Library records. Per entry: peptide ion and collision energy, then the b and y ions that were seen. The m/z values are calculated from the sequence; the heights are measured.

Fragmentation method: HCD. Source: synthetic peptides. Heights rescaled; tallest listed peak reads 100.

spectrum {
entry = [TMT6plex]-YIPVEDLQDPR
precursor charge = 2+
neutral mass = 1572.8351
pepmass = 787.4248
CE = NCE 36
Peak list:
175.1190 (10) [y1]
272.1717 (100) [y2]
393.2336 (26) [b1]
506.3176 (23) [b2]
628.3413 (4) [y5]
702.4388 (3) [b4]
831.4814 (2) [b5]
946.5083 (7) [b6]
1059.5924 (1) [b7]
1068.5320 (6) [y9]
1302.6779 (10) [b9]
}

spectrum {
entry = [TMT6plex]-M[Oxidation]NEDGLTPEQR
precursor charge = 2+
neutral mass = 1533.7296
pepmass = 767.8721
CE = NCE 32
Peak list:
175.1190 (25) [y1]
303.1775 (73) [y2]
377.2056 (8) [b1]
491.2485 (2) [b2]
529.2729 (25) [y4]
620.2911 (5) [b3]
630.3206 (8) [y5]
743.4046 (2) [y6]
792.3395 (3) [b5]
800.4261 (100) [y7]
905.4236 (9) [b6]
915.4531 (13) [y8]
1006.4713 (20) [b7]
1044.4956 (4) [y9]
1158.5386 (13) [y10]
1232.5667 (12) [b9]
1360.6252 (4) [b10]
}

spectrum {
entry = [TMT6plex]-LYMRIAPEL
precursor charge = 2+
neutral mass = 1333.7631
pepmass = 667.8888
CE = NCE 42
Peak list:
132.1019 (6) [y1]
261.1445 (9) [y2]
343.2543 (81) [b1]
358.1973 (78) [y3]
397.2332 (81) [b4++]
429.2344 (11) [y4]
453.7753 (19) [b5++]
489.2938 (16) [b6++]
506.3176 (100) [b2]
537.8202 (12) [b7++]
602.3415 (11) [b8++]
637.3581 (45) [b3]
698.4196 (8) [y6]
793.4592 (12) [b4]
829.4600 (9) [y7]
977.5804 (3) [b6]
992.5234 (38) [y8]
}

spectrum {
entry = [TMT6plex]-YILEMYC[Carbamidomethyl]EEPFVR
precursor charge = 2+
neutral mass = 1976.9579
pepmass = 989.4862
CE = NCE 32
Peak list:
175.1190 (45) [y1]
274.1874 (3) [y2]
393.2336 (97) [b1]
421.2558 (2) [y3]
506.3176 (74) [b2]
518.3085 (100) [y4]
619.4017 (44) [b3]
647.3511 (32) [y5]
748.4443 (65) [b4]
776.3937 (7) [y6]
879.4847 (41) [b5]
936.4244 (19) [y7]
1042.5481 (31) [b6]
1099.4877 (23) [y8]
1202.5787 (13) [b7]
1230.5282 (43) [y9]
1331.6213 (24) [b8]
1359.5708 (42) [y10]
1460.6639 (51) [b9]
1472.6549 (57) [y11]
1585.7389 (43) [y12]
1704.7850 (3) [b11]
1803.8535 (5) [b12]
}

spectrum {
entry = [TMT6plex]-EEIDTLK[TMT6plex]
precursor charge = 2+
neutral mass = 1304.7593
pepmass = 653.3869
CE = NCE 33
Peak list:
359.2128 (37) [b1]
376.2757 (69) [y1]
488.2554 (38) [b2]
489.3598 (16) [y2]
590.4075 (86) [y3]
601.3395 (22) [b3]
705.4344 (34) [y4]
716.3664 (100) [b4]
817.4141 (26) [b5]
818.5185 (25) [y5]
930.4982 (29) [b6]
947.5611 (32) [y6]
}

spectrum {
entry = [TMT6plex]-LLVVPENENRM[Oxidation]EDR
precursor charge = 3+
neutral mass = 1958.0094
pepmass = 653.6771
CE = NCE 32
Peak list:
175.1190 (100) [y1]
290.1459 (21) [y2]
343.2543 (21) [b1]
418.6876 (21) [y6++]
419.1885 (7) [y3]
456.3383 (21) [b2]
540.2303 (32) [y8++]
555.4067 (46) [b3]
654.4752 (25) [b4]
697.4037 (7) [b10++]
702.8123 (4) [y11++]
752.3464 (7) [y12++]
808.8885 (18) [y13++]
835.4427 (14) [b12++]
880.5705 (21) [b6]
892.9562 (79) [b13++]
1123.6560 (11) [b8]
}

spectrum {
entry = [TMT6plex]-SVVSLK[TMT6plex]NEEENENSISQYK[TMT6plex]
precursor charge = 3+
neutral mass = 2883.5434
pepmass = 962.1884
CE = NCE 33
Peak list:
317.2022 (61) [b1]
376.2757 (86) [y1]
416.2707 (63) [b2]
515.3391 (54) [b3]
536.8602 (20) [b6++]
539.3391 (69) [y2]
593.8817 (18) [b7++]
599.3193 (2) [y8++]
602.3711 (49) [b4]
658.4030 (33) [b8++]
667.3976 (31) [y3]
715.4551 (22) [b5]
722.9242 (36) [b9++]
754.4297 (100) [y4]
787.4455 (26) [b10++]
844.4670 (32) [b11++]
867.5137 (23) [y5]
908.9883 (33) [b12++]
954.5458 (30) [y6]
966.0098 (34) [b13++]
1009.5258 (23) [b14++]
1066.0677 (8) [b15++]
1068.5887 (25) [y7]
1072.7130 (10) [b6]
1085.5551 (7) [y14++]
1109.5839 (7) [b16++]
1142.0970 (2) [y15++]
1173.6130 (5) [b17++]
1185.6130 (10) [y16++]
1186.7560 (5) [b7]
1197.6312 (10) [y8]
1235.1473 (5) [y17++]
1311.6742 (12) [y9]
1315.7986 (7) [b8]
1440.7168 (9) [y10]
1444.8412 (5) [b9]
1569.7594 (6) [y11]
1573.8838 (6) [b10]
1687.9266 (3) [b11]
1698.8020 (3) [y12]
1812.8450 (5) [y13]
}

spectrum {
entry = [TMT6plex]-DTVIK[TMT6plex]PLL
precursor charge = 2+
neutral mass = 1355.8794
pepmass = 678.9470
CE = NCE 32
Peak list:
342.2387 (10) [y3]
345.1971 (30) [b1]
446.2448 (13) [b2]
508.3312 (100) [b5++]
545.3132 (19) [b3]
556.8576 (6) [b6++]
613.3997 (44) [b7++]
658.3973 (21) [b4]
699.4966 (17) [y4]
812.5807 (11) [y5]
911.6491 (5) [y6]
1012.6968 (10) [y7]
1015.6552 (5) [b5]
}

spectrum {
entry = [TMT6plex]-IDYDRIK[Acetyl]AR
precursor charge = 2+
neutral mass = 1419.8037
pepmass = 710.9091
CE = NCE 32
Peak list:
175.1190 (62) [y1]
246.1561 (9) [y2]
343.2270 (11) [y5++]
343.2543 (16) [b1]
416.2616 (10) [y3]
446.7399 (6) [b5++]
458.2812 (97) [b2]
482.2722 (90) [y7++]
529.3456 (40) [y4]
539.7856 (11) [y8++]
588.3347 (12) [b7++]
621.3445 (7) [b3]
623.8533 (27) [b8++]
685.4468 (72) [y5]
736.3715 (100) [b4]
892.4726 (5) [b5]
963.5370 (16) [y7]
1005.5566 (9) [b6]
1078.5640 (4) [y8]
1175.6622 (4) [b7]
}